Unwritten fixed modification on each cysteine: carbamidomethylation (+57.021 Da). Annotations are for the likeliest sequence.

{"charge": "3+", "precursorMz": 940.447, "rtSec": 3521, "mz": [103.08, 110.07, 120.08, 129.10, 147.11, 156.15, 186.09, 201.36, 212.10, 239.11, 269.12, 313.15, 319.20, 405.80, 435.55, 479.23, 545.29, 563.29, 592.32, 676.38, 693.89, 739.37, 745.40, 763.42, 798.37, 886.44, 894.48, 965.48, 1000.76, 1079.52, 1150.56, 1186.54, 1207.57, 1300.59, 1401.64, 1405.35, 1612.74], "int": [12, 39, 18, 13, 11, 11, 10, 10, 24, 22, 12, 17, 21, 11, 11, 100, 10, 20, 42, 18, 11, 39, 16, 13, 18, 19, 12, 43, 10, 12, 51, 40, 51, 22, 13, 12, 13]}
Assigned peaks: 147.11 = y1 +K, 319.20 = y3 +TA, 479.23 = y4 +C, 592.32 = y5 +I, 739.37 = y6 +F, 886.44 = y7 +F, 1186.54 = y10 +GS(fo)Q, 1300.59 = y11 +N, 1401.64 = y12 +T, 1612.74 = y14 +PN, 239.11 = b2 +HT, 563.29 = b6, 676.38 = b7 +L, 763.42 = b8 +S, 965.48 = b10 +MA, 1079.52 = b11 +N, 1150.56 = b12 +A, 1207.57 = b13 +G, 129.10 = y1-H2O, 798.37 = y14-NH3^2+, 545.29 = b6-H2O, 745.40 = b8-H2O, 212.10 = internal PN, 269.12 = internal GPN, 313.15 = internal PNT, 110.07 = immonium H, 120.08 = immonium F
Best candidate: HTGPGILSMANAGPNTNGS(fo)QFFICTAK, fairly high
Modified residues: formylation on S19 | Calculated monoisotopic mass: 2818.3167 Da | Matched intensity: 87% | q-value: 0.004 | Species: Homo sapiens | Order not fixed by the main ion series: H1-T2, G3-I6, M9-A10, P14-N15, G18-Q20, T25-A26

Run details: Material from Homo sapiens was analysed. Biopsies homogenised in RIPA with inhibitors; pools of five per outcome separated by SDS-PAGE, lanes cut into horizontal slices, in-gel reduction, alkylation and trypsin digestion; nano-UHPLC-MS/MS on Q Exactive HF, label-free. Experimental condition: run type: fraction series; material: kidney cortex biopsy, pooled; fraction: gel slice 22. Digested with trypsin. Note that the instrument was Q Exactive HF.